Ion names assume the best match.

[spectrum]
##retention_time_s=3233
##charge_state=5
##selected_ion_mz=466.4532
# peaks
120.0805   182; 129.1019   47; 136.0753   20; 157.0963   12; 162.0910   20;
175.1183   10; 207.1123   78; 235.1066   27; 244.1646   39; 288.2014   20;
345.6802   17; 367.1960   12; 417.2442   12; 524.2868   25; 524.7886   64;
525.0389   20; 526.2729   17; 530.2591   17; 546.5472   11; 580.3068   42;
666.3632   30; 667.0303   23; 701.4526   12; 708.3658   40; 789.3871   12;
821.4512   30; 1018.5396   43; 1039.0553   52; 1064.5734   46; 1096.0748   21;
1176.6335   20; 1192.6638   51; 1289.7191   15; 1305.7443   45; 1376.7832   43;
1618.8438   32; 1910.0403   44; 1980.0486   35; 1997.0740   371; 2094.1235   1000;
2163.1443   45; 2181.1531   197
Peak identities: y1 (175.1183), y2 (288.2014), y3 (417.2442), y4 (580.3068), y5 (708.3658), y6 (821.4512), y8 (1064.5734), y9 (1192.6638), y10 (1305.7443), y11 (1376.7832), y15 (1910.0403), y16 (1997.0740), y16+++ (666.3632), y17 (2094.1235), y18 (2181.1531), b2 (235.1066), b7 (789.3871), y5-H2O++ (345.6802), y16-NH3 (1980.0486), y17-NH3++ (1039.0553), y18-H2O (2163.1443), a2 (207.1123), immonium F (120.0805), immonium Y (136.0753)
ID: FSPSDRVYALKDKLQYELR
Estimated confidence: 0.99
Modified residues: none
Elemental formula: C106H166N28O31
Monoisotopic mass: 2327.2274 Da
Matched intensity: 84%
Bond coverage: 15 of 18
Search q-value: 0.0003
Protein: Interleukin 21 receptor (IL21R, E1BBE5)
Location: 144-162
Observed mass: 2327.230 Da

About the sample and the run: Sample from Bos taurus. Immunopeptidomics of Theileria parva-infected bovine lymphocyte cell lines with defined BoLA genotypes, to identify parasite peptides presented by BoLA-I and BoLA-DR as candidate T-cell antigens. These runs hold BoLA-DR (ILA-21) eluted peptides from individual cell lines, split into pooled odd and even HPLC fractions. No protease step here; the peptides were measured undigested.